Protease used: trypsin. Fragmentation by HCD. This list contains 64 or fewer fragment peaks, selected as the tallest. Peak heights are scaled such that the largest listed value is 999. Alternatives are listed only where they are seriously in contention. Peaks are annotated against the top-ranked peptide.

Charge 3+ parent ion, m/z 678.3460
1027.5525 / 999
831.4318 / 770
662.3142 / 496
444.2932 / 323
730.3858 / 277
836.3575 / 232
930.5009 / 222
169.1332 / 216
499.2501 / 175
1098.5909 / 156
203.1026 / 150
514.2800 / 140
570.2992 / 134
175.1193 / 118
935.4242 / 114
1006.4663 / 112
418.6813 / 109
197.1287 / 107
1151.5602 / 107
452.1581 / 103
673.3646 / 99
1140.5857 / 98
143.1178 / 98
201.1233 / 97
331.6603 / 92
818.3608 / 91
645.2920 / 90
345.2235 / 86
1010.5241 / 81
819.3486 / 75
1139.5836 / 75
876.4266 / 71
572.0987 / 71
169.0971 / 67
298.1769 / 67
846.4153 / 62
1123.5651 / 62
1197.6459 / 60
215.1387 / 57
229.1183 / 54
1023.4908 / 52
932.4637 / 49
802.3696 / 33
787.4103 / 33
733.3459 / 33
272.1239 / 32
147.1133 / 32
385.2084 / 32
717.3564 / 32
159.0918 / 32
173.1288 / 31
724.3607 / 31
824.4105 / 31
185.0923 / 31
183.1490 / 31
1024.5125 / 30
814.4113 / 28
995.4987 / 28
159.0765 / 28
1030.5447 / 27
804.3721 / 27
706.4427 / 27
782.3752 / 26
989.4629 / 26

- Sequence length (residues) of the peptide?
  A total of 19 residues.

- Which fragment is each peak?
  int(TG) at 159.0765; int(AP) at 169.0971; int(PV-CO) at 169.1332; int(SI-CO) at 173.1288; y1 at 175.1193; int(PV) at 197.1287; int(SI) at 201.1233; int(DVG) at 272.1239; int(PVT) at 298.1769; y3 at 345.2235; int(DVGI) at 385.2084; y4 at 444.2932; y10++ at 514.2800; y6 at 673.3646; y7 at 730.3858; y8-NH3 at 814.4113; y8 at 831.4318; b7 at 836.3575; y9 at 930.5009; b8 at 935.4242; b9 at 1006.4663; y10-NH3 at 1010.5241; y10 at 1027.5525; y11 at 1098.5909

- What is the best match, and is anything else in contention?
  [Carbamyl]-PSSINYMVAPVTGNDVGIR
Posterior probability: 99%
Could also be: none in contention